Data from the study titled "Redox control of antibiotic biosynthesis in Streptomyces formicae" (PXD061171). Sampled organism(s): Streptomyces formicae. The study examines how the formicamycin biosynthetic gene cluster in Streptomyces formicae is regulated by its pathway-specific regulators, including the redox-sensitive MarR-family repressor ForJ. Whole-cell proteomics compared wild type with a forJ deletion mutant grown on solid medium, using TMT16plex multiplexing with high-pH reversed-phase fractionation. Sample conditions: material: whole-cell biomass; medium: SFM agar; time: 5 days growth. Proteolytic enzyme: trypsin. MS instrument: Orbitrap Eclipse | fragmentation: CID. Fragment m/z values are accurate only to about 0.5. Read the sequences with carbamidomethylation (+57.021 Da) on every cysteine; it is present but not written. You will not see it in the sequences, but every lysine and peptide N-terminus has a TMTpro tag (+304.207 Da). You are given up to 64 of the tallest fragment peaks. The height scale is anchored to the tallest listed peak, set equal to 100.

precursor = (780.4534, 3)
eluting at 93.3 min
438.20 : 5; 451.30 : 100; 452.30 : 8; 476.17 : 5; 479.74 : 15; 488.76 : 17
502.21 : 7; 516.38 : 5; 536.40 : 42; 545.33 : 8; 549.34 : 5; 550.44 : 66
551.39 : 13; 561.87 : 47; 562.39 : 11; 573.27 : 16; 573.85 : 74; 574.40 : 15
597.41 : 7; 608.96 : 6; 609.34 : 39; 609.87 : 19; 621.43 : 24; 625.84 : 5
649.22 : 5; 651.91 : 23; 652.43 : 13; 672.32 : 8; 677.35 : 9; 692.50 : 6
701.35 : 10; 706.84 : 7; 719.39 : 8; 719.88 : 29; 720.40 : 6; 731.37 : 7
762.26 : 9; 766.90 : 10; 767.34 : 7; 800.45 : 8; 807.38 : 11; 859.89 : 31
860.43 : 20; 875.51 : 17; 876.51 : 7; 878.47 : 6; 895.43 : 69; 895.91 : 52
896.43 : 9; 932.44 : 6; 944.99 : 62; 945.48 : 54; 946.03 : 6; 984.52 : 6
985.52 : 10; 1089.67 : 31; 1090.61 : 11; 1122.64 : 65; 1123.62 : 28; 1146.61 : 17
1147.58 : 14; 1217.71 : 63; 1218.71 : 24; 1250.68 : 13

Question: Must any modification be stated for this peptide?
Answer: No reportable modification.

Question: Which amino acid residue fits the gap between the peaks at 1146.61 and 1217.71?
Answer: The interval measures 71.10 and matches alanine (A), residue mass 71.04.

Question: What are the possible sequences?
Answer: SVDAVVTLGAPFADAAVK - 99%

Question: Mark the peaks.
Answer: 451.30: y1, 550.44: y2, 621.43: y3, 692.50: y4, 807.38: y5, 878.47: y6, 1122.64: y8, 561.87: y8²⁺, 597.41: y9²⁺, 1250.68: y10, 625.84: y10²⁺, 677.35: b4, 875.51: b6, 1089.67: b8, 545.33: b8²⁺, 1146.61: b9, 573.85: b9²⁺, 1217.71: b10, 609.34: b10²⁺, 731.37: b12²⁺, 766.90: b13²⁺, 859.89: b15²⁺, 895.43: b16²⁺, 944.99: b17²⁺, 452.30: y1 13C, 551.39: y2 13C, 876.51: b6 13C, 1090.61: b8 13C, 1123.62: y8 13C, 1147.58: b9 13C, 1218.71: b10 13C

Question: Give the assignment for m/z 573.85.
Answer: The signal at m/z 573.85 corresponds to b9²⁺, namely the first 9 residues (SVDAVVTLG), charge 2+.

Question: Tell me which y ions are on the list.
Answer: y1, y2, y3, y4, y5, y6, y8, y9 and y10.

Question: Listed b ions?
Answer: b4, b6, b8, b9, b10, b12, b13, b15, b16 and b17.

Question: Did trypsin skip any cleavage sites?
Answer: Count: 0.